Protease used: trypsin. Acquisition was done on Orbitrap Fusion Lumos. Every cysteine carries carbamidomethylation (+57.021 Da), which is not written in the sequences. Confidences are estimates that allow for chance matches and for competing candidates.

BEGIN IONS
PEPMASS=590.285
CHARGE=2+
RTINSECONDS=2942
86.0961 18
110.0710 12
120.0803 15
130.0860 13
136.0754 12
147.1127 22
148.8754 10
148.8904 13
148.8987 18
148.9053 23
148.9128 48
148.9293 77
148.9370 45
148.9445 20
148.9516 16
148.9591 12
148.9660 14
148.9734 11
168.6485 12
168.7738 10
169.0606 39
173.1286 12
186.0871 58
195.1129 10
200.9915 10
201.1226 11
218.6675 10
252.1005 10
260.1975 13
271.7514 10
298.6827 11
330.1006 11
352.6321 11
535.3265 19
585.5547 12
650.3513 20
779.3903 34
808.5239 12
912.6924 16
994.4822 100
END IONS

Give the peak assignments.
| m/z | ion |
|---|---|
| 86.10 | imm(L/I) |
| 120.08 | imm(F) |
| 130.09 | y1-NH3 |
| 147.11 | y1 |
| 169.06 | b2-NH3 |
| 186.09 | b2 |
| 260.20 | y2 |
| 535.33 | y4 |
| 650.35 | y5 |
| 779.39 | y6 |
| 994.48 | y8 |

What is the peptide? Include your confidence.
#1 GQSQEDFQLK, 99%

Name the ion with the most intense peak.
The signal at m/z 994.4822 is annotated y8: the last 8 residues (SQEDFQLK), charge 1+.

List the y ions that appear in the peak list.
y1, y2, y4, y5, y6 and y8.